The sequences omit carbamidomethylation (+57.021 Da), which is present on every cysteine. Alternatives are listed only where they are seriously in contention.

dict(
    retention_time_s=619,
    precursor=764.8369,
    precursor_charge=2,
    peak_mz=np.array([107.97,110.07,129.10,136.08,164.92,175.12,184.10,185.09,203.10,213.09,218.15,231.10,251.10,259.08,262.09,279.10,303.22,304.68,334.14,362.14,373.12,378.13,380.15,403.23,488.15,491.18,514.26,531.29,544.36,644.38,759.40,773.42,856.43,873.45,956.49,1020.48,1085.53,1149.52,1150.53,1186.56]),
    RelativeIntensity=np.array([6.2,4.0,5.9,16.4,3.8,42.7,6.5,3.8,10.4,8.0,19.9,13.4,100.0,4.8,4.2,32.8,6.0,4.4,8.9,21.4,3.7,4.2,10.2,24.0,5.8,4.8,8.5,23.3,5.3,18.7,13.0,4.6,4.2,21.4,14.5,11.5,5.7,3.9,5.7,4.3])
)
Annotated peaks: 175.12 is y1 +R; 403.23 is y2 +K[Succinyl]; 531.29 is y3 +Q; 644.38 is y4 +L; 759.40 is y5 +D; 873.45 is y6 +N; 1020.48 is y7 +M[Oxidation]; 1149.52 is y8 +E; 279.10 is b2 +DY; 380.15 is b3 +T; 514.26 is y3-NH3; 956.49 is y7-CH4SO; 1085.53 is y8-CH4SO; 362.14 is b3-H2O; 491.18 is b4-H2O; 251.10 is a2; 203.10 is int(TE-CO); 213.09 is int(TE-H2O); 231.10 is int(TE); 262.09 is int(M[Oxidation]N); 378.13 is int(TEM[Oxidation]); 136.08 is imm Y
Best hit: DYTEM[Oxidation]NDLQK[Succinyl]R, 0.90
Modifications: oxidation on M5 and succinylation on K10
Theoretical neutral mass: 1527.6511 Da
Mass error: +5.3 ppm
Share of listed intensity explained: 79%
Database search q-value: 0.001
Protein: Glutathione peroxidase 1 (Gpx1, P11352)
Position in protein: 53-63
Measured neutral mass: 1527.659 Da
Residues whose order the peaks leave open: D1-Y2

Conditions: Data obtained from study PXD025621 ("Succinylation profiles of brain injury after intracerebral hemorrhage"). Sample organism: Mus musculus. Recorded for this sample: strain: C57BL/6; material: brain tissue; treatment: sham (saline injection); time: 3 days after surgery; extract: succinyllysine-enriched peptides. Proteins were proteolysed with trypsin. MS/MS on Q Exactive HF, fragmentation by HCD.